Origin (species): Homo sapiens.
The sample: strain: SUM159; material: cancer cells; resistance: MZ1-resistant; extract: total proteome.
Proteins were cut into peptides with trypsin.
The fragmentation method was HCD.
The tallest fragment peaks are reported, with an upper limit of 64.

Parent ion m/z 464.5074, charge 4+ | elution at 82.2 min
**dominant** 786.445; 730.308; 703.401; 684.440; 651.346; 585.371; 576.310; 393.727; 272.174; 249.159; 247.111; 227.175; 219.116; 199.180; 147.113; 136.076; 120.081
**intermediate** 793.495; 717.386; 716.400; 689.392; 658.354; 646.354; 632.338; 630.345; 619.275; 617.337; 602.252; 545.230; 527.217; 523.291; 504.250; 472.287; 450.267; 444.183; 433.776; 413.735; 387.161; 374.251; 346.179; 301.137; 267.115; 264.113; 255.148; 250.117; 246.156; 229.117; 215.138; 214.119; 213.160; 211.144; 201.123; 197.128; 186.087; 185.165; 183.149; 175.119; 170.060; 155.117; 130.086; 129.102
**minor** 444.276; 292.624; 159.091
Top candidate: RDDGTGQLLLPLSDARK
Confidence: 99%
Mods: none; Chemical formula: C78H135N25O27; Mass error: +2.5 ppm; Bonds covered: 11 of 16; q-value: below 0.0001; From protein: Plectin (PLEC, Q15149); Residues: 4003-4019; Organism: Homo sapiens; Observed mass: 1854.000 Da
Peak annotations:
- y7++, 393.73
- y7+, 786.45
- y5+, 576.31
- y1+, 147.11
- b7+, 730.31
- y1-H2O+, 129.10
- y8++, 450.27
- b4+, 444.18
- b5+, 545.23
- b6+, 602.25
- y3+, 374.25
- y6+, 689.39
- y1-NH3+, 130.09
- b5-H2O++, 264.11
- b3+, 387.16
- b5-H2O+, 527.22
- b6-H2O++, 292.62